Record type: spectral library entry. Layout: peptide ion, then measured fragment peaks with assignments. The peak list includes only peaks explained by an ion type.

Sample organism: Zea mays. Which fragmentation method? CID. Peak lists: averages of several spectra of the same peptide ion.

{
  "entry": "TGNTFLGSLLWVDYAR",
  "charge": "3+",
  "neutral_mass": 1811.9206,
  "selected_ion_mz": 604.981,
  "mz": [273.112,374.164,409.212,493.230,521.225,524.237,616.294,617.282,623.306,634.311,760.353,761.343,778.366,809.381,873.435,874.421,891.446,922.464,986.515,1004.529],
  "intensity": [45,67,300,58,104,695,44,72,787,71,211,205,165,999,167,99,120,281,73,68],
  "label": ["b3","b4","y3","a5","b5","y4","b6-H2O","b6-NH3","y5","b6","b8-H2O","b8-NH3","b8","y6","b9-H2O","b9-NH3","b9","y7","b10-H2O","b10"]
}
Match confidence: 99%

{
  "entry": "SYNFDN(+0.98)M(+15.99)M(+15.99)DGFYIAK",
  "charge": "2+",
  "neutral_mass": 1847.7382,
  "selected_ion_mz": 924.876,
  "mz": [223.105,251.093,365.140,609.222,627.229,641.366,698.396,889.286,915.857,916.357,1337.525,1484.595],
  "intensity": [642,231,347,340,545,233,271,583,324,999,264,413],
  "label": ["a2","b2","b3","b5-H2O","b5","y5","y6","b7","prec-H2O²⁺","prec-NH3²⁺","y11","y12"]
}
Match confidence: 99%

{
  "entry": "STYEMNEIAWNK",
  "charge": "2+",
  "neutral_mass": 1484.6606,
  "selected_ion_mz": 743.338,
  "mz": [261.152,293.106,334.133,447.228,481.186,518.265,612.228,631.347,649.289,734.324,760.388,855.305,874.427,1005.469,1134.510,1297.570],
  "intensity": [200,180,230,434,551,744,159,528,329,256,418,156,999,999,690,263],
  "label": ["y2","int. YE","b3-H2O","y3","b4","y4","b5","y5","y10²⁺","prec-H2O²⁺","y6","b7","y7","y8","y9","y10"]
}
Match confidence: 99%